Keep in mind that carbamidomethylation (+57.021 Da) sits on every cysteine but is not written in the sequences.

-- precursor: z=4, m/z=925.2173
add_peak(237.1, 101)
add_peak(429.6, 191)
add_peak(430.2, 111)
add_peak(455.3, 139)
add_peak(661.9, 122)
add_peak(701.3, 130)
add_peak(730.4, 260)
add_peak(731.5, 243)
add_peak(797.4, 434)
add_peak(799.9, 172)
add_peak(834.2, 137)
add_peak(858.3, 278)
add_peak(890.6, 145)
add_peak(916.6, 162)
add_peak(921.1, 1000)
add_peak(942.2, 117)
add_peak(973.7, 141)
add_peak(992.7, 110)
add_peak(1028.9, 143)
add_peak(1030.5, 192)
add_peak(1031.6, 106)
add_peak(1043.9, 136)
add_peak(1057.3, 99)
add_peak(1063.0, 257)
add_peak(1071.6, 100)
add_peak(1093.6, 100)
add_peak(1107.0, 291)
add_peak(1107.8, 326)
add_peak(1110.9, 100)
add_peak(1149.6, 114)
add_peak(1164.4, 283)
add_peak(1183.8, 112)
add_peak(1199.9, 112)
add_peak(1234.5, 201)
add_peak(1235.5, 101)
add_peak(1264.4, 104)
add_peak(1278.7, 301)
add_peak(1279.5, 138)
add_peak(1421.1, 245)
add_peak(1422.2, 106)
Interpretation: LVWDREAVRPEEGESETASALAASLGDKPVQGSSR
Conf.: strong, 90%
Could also be: nothing close
Formula: C156H253N47O57
Monoisotopic mass: 3696.8343 Da
Precursor error: +1.6 ppm
Bonds covered: 10 of 34
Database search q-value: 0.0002
Residues the ladder does not order: L1-E14, S15-E16, A18-S19, L21-A22, S24-L25, G26-D27, P29-R35
Marked peaks:
add_peak(237.1, 101) (?)
add_peak(429.6, 191) (?)
add_peak(430.2, 111) (?)
add_peak(455.3, 139) (?)
add_peak(661.9, 122) (?)
add_peak(701.3, 130) (?)
add_peak(730.4, 260) (y7)
add_peak(731.5, 243) (?)
add_peak(797.4, 434) (?)
add_peak(799.9, 172) (b22+++)
add_peak(834.2, 137) (b14++)
add_peak(858.3, 278) (y18++ or y8)
add_peak(890.6, 145) (?)
add_peak(916.6, 162) (?)
add_peak(921.1, 1000) (prec-H2O++++)
add_peak(942.2, 117) (b16++)
add_peak(973.7, 141) (?)
add_peak(992.7, 110) (b17++)
add_peak(1028.9, 143) (?)
add_peak(1030.5, 192) (y10)
add_peak(1031.6, 106) (y10 iso1)
add_peak(1043.9, 136) (?)
add_peak(1057.3, 99) (?)
add_peak(1063.0, 257) (?)
add_peak(1071.6, 100) (b19++)
add_peak(1093.6, 100) (?)
add_peak(1107.0, 291) (b20++)
add_peak(1107.8, 326) (?)
add_peak(1110.9, 100) (?)
add_peak(1149.6, 114) (?)
add_peak(1164.4, 283) (?)
add_peak(1183.8, 112) (?)
add_peak(1199.9, 112) (?)
add_peak(1234.5, 201) (b23++)
add_peak(1235.5, 101) (?)
add_peak(1264.4, 104) (?)
add_peak(1278.7, 301) (?)
add_peak(1279.5, 138) (?)
add_peak(1421.1, 245) (b27++)
add_peak(1422.2, 106) (?)

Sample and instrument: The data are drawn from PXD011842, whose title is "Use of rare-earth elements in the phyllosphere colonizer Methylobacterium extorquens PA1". Species: Methylorubrum extorquens PA1. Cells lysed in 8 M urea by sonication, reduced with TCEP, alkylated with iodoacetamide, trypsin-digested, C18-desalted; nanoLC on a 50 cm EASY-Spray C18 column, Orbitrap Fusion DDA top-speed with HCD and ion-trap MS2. Cleavage enzyme: trypsin. The fragmentation method was HCD, and the measurements were made on Orbitrap Fusion. Fragments were measured at unit resolution, so match them within 0.5 m/z.